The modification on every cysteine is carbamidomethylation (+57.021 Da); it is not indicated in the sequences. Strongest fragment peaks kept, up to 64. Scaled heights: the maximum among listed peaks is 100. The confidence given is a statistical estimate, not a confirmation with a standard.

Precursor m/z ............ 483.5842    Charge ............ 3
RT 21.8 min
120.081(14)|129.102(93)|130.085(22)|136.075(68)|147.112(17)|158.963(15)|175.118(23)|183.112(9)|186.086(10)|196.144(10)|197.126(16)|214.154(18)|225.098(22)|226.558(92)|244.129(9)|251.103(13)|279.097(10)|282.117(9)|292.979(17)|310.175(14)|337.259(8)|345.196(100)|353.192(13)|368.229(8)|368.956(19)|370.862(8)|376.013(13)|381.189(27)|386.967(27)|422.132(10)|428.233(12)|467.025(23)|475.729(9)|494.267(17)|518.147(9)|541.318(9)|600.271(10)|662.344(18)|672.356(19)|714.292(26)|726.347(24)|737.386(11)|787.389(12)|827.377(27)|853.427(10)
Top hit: HSGVIKLDDSSYK (firm, 99%)
Mods: none; Calculated monoisotopic mass: 1447.7307 Da; Error: +0.0 ppm; Matched intensity: 38%; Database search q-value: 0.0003; Source protein: Oligosaccharyl transferase subunit OST3/OST6 family (FOMPIDRAFT_1154953, S8EPV9); Observed mass: 1447.731 Da; Order not shown by the fragments: H1-S2, D8-S11
Fragment matches: 129.102 y1-H2O; 130.085 y1-NH3; 136.075 imm Y; 147.112 y1; 225.098 b2; 244.129 internal SGV; 282.117 b3; 310.175 y2; 353.192 a4; 368.229 b7++; 381.189 b4; 494.267 b5; 714.292 y6; 827.377 y7

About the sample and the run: Taxonomy: Fomitopsis pinicola. The sample was digested using trypsin. Instrument for these spectra: Orbitrap Exploris 480.